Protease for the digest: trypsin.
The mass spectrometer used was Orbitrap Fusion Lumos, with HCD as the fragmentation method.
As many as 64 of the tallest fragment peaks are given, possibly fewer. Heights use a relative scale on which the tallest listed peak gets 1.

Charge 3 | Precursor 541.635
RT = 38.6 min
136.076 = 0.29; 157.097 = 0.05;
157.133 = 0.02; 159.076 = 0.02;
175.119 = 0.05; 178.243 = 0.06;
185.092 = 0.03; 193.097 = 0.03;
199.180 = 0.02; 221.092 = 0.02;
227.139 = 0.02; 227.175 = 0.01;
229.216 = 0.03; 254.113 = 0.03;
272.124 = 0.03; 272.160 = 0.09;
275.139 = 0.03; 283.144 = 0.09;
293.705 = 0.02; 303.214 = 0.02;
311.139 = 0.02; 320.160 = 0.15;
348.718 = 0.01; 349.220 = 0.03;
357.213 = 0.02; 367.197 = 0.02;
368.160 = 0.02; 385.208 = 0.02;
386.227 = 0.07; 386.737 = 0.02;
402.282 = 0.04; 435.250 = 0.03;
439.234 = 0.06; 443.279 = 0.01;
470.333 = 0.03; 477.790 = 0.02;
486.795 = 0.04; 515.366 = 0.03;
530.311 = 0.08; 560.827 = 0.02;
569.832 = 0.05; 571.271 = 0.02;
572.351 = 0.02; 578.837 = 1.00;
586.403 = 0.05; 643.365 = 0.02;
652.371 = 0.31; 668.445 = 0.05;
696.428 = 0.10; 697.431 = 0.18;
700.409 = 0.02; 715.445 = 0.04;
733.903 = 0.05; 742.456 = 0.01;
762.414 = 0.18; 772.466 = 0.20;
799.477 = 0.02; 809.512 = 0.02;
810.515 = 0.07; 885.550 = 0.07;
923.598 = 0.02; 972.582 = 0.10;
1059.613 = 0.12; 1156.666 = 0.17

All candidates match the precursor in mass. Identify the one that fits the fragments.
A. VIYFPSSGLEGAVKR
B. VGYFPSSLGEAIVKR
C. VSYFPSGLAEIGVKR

B - VGYFPSSLGEAIVKR. A count of matched b and y ions gives 6 for A, 22 for B and 8 for C.

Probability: 0.99
Annotated peaks: 175.119 y1; 303.214 y2; 402.282 y3; 515.366 y4; 586.403 y5; 293.705 y5++; 715.445 y6; 772.466 y7; 386.737 y7++; 885.550 y8; 443.279 y8++; 972.582 y9; 486.795 y9++; 1059.613 y10; 530.311 y10++; 1156.666 y11; 578.837 y11++; 652.371 y12++; 435.250 y12+++; 733.903 y13++; 762.414 y14++; 157.097 b2; 320.160 b3; 697.431 y6-H2O; 349.220 y6-H2O++; 477.790 y9-H2O++; 569.832 y11-H2O++; 643.365 y12-H2O++; 185.092 int PS; 193.097 int GY-CO; 221.092 int GY; 254.113 int PSS-H2O; 272.124 int PSS; 283.144 int YF-CO; 311.139 int YF; 368.160 int GYF; 385.208 int PSSL; 571.271 int PSSLGE; 136.076 imm. Y
Looks chimeric with: SAILPEPLLK, 2+, precursor 540.84. Ions: 159.076 b2; 272.160 b3; 470.333 y4; 696.428 y6; 809.512 y7